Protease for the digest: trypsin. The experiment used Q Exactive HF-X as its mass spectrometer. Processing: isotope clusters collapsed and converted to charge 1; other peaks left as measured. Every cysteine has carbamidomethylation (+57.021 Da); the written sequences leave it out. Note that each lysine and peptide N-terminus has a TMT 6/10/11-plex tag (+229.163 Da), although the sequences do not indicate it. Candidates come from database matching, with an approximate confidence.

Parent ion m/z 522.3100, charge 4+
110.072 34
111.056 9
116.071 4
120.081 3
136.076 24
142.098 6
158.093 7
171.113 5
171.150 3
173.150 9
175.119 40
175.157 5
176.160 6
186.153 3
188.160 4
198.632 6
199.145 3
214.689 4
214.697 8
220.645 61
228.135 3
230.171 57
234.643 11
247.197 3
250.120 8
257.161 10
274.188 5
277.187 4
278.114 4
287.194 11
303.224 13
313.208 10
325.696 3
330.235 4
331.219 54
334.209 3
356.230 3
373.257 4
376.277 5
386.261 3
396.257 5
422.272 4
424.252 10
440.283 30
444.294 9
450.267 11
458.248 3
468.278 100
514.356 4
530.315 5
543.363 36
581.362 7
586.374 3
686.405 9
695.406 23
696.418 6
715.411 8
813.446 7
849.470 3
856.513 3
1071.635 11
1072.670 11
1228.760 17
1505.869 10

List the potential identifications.
#1 THINYGVKGDVAVVR - firm

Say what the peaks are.
110.072,imm H
136.076,imm Y
158.093,y1-17
171.113,internal-VA
171.150,internal-VV-28
175.119,y1
199.145,internal-VV
228.135,internal-IN
230.171,tag ion
234.643,b2^2
250.120,internal-NY-28
257.161,y2-17
274.188,y2
278.114,internal-NY
303.224,a1
331.219,b1
356.230,y3-17
373.257,y3
440.283,a2
444.294,y4
450.267,b2-18
458.248,b6^2
468.278,b2
514.356,internal-GVK
530.315,internal-KGD
543.363,y5
581.362,b3
586.374,y9^2
695.406,b4
696.418,y11^2
715.411,y7
1072.670,y8
1228.760,y10
1505.869,y12

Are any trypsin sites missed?
1 found, after K8.

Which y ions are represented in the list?
y1, y2, y3, y4, y5, y7, y8, y9, y10, y11 and y12.